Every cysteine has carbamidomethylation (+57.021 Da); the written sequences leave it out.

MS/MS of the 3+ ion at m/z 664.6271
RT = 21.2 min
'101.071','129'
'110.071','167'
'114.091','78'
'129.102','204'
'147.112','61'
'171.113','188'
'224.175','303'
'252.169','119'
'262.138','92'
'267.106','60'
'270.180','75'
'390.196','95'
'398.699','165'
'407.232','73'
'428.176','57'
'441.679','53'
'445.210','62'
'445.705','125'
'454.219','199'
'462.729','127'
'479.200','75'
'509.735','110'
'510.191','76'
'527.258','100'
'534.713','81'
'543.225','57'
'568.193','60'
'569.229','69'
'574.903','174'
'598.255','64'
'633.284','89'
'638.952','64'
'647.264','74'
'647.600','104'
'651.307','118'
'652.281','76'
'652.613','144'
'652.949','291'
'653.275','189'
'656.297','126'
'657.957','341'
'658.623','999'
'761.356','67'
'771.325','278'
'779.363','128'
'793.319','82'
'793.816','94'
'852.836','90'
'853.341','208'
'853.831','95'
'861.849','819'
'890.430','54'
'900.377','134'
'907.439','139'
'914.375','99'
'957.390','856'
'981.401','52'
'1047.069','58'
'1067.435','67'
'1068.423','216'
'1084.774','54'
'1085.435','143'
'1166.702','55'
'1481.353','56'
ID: [Acetyl]-VKHEDQQQGEDEHQDK
Certainty: 99%
Also possible: nothing close
Monoisotopic mass: 1990.8617 Da | Precursor mass error: -1.1 ppm | Share of listed intensity explained: 72% | Bonds covered: 13 of 15 | From protein: Beta-casein (CSN2, P05814) | Location: 39-54 | Protein's organism: Homo sapiens | Neutral mass: 1990.859 Da | Residues the ladder does not order: V1-K2, E4-D5
Annotated peaks:
| m/z | ion |
|---|---|
| 658.62 | precursor-H2O 3+ |
| 957.39 | y8 |
| 861.85 | y14 2+ |
| 771.33 | y6 |
| 1068.42 | y9-NH3 |
| 853.34 | y14-NH3 2+ |
| 129.10 | y1-H2O |
| 454.22 | b7 2+ |
| 574.90 | y14 3+ |
| 110.07 | H immonium |
| 1085.44 | y9 |
| 907.44 | b7 |
| 900.38 | y7 |
| 101.07 | Q immonium |
| 779.36 | b6 |
| 656.30 | y5 |
| 445.71 | b7-NH3 2+ |
| 252.17 | b2-H2O |
| 651.31 | b5 |
| 509.74 | b8-NH3 2+ |
| 527.26 | y4 |
| 914.38 | b15-H2O 2+ |
| 390.20 | y3 |
| 793.82 | y13 2+ isotope |
| 262.14 | y2 |
| 852.84 | y14-H2O 2+ |
| 793.32 | y13 2+ |
| 534.71 | y9-NH3 2+ |
| 114.09 | a1 |
| 510.19 | int(HEDQ) |
| 479.20 | y8 2+ |
| 270.18 | b2 |
| 407.23 | b3 |
| 761.36 | b6-H2O |
| 1067.44 | y9-H2O |
| 598.26 | y10-H2O 2+ |
| 445.21 | b7-H2O 2+ |
| 147.11 | y1 |
| 267.11 | int(HE) |
| 543.23 | y9 2+ |
| 441.68 | y7-H2O 2+ |

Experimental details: In terms of species, the sample is from Homo sapiens. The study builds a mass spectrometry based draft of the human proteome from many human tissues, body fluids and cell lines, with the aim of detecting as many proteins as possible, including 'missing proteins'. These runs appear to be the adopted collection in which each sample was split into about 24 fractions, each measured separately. Digestion was done with trypsin. Ions fragmented via HCD.